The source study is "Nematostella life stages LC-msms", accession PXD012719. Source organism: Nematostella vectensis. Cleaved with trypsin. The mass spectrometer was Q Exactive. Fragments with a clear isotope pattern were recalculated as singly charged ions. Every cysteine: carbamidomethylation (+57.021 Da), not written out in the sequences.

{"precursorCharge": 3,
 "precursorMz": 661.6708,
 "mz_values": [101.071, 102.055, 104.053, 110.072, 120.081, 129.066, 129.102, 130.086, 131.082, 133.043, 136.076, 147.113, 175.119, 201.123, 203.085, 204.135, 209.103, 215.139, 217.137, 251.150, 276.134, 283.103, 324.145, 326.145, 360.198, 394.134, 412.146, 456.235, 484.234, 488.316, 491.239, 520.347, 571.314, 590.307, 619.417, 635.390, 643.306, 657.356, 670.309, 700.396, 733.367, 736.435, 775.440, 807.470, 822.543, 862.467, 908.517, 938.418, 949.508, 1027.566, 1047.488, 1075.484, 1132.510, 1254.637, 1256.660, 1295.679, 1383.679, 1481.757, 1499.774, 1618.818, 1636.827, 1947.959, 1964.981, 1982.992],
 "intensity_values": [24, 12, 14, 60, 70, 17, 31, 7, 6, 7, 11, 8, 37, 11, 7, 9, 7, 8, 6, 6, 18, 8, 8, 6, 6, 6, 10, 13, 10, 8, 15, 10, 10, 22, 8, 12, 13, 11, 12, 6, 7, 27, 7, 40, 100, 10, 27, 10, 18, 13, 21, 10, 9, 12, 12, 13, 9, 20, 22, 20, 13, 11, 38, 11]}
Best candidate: GAFAHWGPNHTATFVITR
Certainty: 0.99
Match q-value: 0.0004
Protein: Transient receptor potential cation channel subfamily M member 2 (NEMVEDRAFT_v1g205845, A7S2N1)
Position in protein: 47-64
Protein's organism: Nematostella vectensis
Order not fixed by the main ion series: G1-A2, P8-N9, V15-T17
Identified fragments: a(2) 101.071; immonium H 110.072; immonium F 120.081; b(2) 129.066; y(1) 175.119; AH internal 209.103; IT internal 215.139; b(3) 276.134; HW internal 324.145; a(5) 456.235; b(5) 484.234; y(4) 488.316; y(10)-H2O^2 571.314; y(5) 635.390; y(12)^2 657.356; b(6) 670.309; y(6) 736.435; y(7) 807.470; y(8) 908.517; b(9) 938.418; y(9)-H2O 1027.566; a(10) 1047.488; b(10) 1075.484; y(11) 1256.660; y(12)-H2O 1295.679; y(13)-H2O 1481.757; y(13) 1499.774; y(14)-H2O 1618.818; y(14) 1636.827; prec 1982.992